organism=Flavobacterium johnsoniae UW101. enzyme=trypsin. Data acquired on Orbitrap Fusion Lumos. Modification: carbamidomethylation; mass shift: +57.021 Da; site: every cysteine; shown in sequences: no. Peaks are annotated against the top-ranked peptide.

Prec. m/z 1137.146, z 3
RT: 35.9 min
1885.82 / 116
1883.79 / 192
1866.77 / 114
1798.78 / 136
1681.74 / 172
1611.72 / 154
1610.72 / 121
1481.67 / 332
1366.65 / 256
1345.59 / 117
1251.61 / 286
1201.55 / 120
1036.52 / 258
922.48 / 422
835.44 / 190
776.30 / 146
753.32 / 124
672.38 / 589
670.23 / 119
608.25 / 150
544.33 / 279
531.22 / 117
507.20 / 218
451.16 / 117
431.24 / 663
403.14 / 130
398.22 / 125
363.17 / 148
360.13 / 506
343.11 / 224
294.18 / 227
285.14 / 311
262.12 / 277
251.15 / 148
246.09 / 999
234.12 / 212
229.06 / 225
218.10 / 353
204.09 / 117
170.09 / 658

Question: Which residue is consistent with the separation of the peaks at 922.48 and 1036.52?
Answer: Difference 114.04, in line with asparagine (N) (residue mass 114.04).

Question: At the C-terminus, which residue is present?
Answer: Lysine, symbol K.

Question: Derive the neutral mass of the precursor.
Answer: Taking the proton mass 1.00728 off the m/z and then multiplying by 3 gives 3408.416 Da.

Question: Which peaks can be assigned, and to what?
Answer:
y2	294.18
y3	431.24
y4	544.33
y6	672.38
y7	835.44
y8	922.48
y9	1036.52
y11	1251.61
y12	1366.65
y13	1481.67
y14	1610.72
y15	1681.74
y17	1883.79
b2	246.09
b3	360.13
b4	507.20
b5	608.25
y17-NH3	1866.77
b2-NH3	229.06
b3-NH3	343.11
b7-NH3	776.30
a2	218.10
int. NF-CO	234.12
int. LH	251.15
int. NF	262.12
int. HF	285.14
int. NFT	363.17
int. LHF	398.22
int. SDAE	403.14
y14 iso1	1611.72

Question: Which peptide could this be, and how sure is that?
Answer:
#1 NMNFTNANNSSTVMSDAEDDNTNSYGALHFK, 99%

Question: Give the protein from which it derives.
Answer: Conserved repeat domain protein (Fjoh_2687, A5FGF2), residues 422 to 452.

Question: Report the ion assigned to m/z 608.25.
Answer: At m/z 608.25 the ion is b5, which denotes the first 5 residues (NMNFT), charge 1+.

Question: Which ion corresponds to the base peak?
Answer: What appears at m/z 246.09 is b2, namely the first 2 residues (NM), charge 1+.

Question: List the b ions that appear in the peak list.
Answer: b2, b3, b4 and b5.